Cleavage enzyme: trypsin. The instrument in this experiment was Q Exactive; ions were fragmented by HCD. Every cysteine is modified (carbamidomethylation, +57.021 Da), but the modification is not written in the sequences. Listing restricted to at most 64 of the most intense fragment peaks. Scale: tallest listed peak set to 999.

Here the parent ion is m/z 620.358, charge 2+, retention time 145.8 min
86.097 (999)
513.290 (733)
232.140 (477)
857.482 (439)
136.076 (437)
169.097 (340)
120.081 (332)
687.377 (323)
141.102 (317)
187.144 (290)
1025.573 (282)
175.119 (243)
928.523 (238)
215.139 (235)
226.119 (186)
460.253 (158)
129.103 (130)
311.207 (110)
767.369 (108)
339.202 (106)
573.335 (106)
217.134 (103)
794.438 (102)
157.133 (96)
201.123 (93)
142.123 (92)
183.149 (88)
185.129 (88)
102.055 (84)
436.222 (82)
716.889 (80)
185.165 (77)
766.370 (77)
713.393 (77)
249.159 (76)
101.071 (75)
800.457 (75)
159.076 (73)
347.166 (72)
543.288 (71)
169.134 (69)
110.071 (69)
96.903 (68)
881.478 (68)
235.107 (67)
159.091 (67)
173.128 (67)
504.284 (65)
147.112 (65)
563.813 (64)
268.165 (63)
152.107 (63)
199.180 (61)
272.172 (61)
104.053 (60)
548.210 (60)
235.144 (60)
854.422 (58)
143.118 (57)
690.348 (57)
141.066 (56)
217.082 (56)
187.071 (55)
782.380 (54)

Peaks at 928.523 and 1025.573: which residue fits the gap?
Gap of 97.050 observed, consistent with residue mass 97.053 for proline (P).

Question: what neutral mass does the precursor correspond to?
1238.701 Da, i.e. (m/z − 1.00728) × 2.

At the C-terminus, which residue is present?
The residue is arginine (R).

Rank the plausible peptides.
1) LTPAGLNLLDGR - 0.99

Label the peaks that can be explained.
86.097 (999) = immonium L/I
513.290 (733) = y10²⁺
232.140 (477) = y2
857.482 (439) = y8
136.076 (437) = n/a
169.097 (340) = internal-PA
120.081 (332) = n/a
687.377 (323) = y6
141.102 (317) = internal-PA-CO
187.144 (290) = a2
1025.573 (282) = y10
175.119 (243) = y1
928.523 (238) = y9
215.139 (235) = b2
226.119 (186) = internal-PAG
460.253 (158) = y4
129.103 (130) = n/a
311.207 (110) = n/a
767.369 (108) = n/a
339.202 (106) = internal-PAGL
573.335 (106) = y5
217.134 (103) = n/a
794.438 (102) = n/a
157.133 (96) = n/a
201.123 (93) = n/a
142.123 (92) = n/a
183.149 (88) = n/a
185.129 (88) = n/a
102.055 (84) = n/a
436.222 (82) = n/a
716.889 (80) = n/a
185.165 (77) = n/a
766.370 (77) = n/a
713.393 (77) = n/a
249.159 (76) = n/a
101.071 (75) = n/a
800.457 (75) = y7
159.076 (73) = n/a
347.166 (72) = y3
543.288 (71) = n/a
169.134 (69) = n/a
110.071 (69) = n/a
96.903 (68) = n/a
881.478 (68) = n/a
235.107 (67) = n/a
159.091 (67) = n/a
173.128 (67) = n/a
504.284 (65) = y10-H2O²⁺
147.112 (65) = n/a
563.813 (64) = y11²⁺
268.165 (63) = n/a
152.107 (63) = n/a
199.180 (61) = n/a
272.172 (61) = n/a
104.053 (60) = n/a
548.210 (60) = n/a
235.144 (60) = n/a
854.422 (58) = n/a
143.118 (57) = n/a
690.348 (57) = n/a
141.066 (56) = n/a
217.082 (56) = n/a
187.071 (55) = n/a
782.380 (54) = n/a

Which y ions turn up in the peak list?
y1, y2, y3, y4, y5, y6, y7, y8, y9, y10 and y11.